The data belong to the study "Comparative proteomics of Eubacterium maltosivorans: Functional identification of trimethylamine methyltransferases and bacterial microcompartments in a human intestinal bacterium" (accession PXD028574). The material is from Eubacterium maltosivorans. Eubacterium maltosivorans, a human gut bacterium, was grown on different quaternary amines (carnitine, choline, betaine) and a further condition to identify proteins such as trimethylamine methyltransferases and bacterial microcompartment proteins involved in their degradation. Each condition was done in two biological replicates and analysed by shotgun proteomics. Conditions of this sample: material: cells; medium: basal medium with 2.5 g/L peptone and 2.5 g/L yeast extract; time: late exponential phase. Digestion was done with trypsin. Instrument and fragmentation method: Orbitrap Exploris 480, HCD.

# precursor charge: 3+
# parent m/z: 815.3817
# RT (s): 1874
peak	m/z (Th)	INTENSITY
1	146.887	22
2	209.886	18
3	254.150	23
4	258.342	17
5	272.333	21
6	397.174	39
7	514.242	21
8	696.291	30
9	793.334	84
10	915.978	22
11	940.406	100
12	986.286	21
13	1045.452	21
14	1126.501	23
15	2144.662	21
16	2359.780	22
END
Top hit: ATVTNMGAELGATTSVFPSDDMTK 60% / something unlisted 40%
Assignments: 254.150: b3-H2O, 397.174: y7^2, 696.291: y6, 793.334: y7, 940.406: y8, 1126.501: y10